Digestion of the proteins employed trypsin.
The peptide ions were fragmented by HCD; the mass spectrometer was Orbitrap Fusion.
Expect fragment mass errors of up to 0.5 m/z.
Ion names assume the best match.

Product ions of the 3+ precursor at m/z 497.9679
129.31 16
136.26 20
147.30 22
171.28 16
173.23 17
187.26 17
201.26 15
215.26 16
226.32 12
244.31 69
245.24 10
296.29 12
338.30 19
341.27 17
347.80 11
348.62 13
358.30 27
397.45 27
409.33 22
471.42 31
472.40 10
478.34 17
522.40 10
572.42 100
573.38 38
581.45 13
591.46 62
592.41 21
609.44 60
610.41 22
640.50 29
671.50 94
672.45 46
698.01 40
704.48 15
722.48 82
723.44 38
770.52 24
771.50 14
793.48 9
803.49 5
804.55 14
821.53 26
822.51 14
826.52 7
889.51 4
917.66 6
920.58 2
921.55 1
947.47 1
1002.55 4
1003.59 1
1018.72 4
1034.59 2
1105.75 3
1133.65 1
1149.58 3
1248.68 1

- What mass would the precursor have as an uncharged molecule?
  Applying (m/z − 1.00728) × 3 yields 1490.882 Da.

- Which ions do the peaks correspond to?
  147.30 = y1 +K; 244.31 = y2 +P; 358.30 = y3 +N; 471.42 = y4 +L; 572.42 = y5 +T; 671.50 = y6 +V; 770.52 = y7 +V; 201.26 = b2 +SL; 338.30 = b3 +H; 409.33 = b4 +A; 609.44 = b6 +SL; 722.48 = b7 +L; 821.53 = b8 +V; 920.58 = b9 +V; 226.32 = y2-18; 341.27 = y3-17; 478.34 = b5-18; 591.46 = b6-18; 704.48 = b7-18; 803.49 = b8-18; 173.23 = a2; 581.45 = a6; 472.40 = y4 iso1; 573.38 = y5 iso1; 592.41 = b6-18 iso1; 610.41 = b6 iso1; 672.45 = y6 iso1; 723.44 = b7 iso1; 771.50 = y7 iso1; 822.51 = b8 iso1

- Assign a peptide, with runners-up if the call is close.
  SLHASLLVVTLNPK, 99%